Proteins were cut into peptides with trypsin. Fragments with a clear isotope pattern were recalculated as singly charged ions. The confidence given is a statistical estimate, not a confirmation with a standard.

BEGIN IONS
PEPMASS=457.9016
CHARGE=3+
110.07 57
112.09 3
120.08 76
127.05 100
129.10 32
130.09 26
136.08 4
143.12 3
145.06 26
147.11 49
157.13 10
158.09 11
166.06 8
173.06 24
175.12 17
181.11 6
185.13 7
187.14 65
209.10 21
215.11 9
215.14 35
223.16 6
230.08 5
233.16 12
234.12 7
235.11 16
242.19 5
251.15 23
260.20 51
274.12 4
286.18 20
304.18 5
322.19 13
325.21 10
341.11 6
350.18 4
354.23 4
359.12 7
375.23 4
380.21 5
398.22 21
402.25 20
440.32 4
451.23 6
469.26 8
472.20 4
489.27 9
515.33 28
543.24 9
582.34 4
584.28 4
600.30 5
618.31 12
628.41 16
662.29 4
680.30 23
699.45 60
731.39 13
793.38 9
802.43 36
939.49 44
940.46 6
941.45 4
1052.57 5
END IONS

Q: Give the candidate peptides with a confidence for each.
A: GDFLHALENDIK (prob. 99%)

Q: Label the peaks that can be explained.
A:
110.07	immonium H
120.08	immonium F
129.10	y1-H2O+
130.09	y1-NH3+
145.06	a2+
147.11	y1+
173.06	b2+
242.19	y2-H2O+
260.20	y2+
322.19	int(LHA)
341.11	int(END-H2O)
359.12	int(END)
375.23	y3+
398.22	int(FLH)
451.23	int(HALE)
469.26	int(FLHA)
489.27	y4+
600.30	y5-H2O+
618.31	y5+
731.39	y6+
802.43	y7+
939.49	y8+
1052.57	y9+

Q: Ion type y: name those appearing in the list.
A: y1, y2, y3, y4, y5, y6, y7, y8 and y9.

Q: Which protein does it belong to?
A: Vesicle-fusing ATPase (SFRICE_003131, A0A2H1VZQ1, Spodoptera frugiperda), residues 478 to 489; the same sequence is also encoded elsewhere (other genes: 1).

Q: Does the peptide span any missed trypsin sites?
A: The peptide contains none.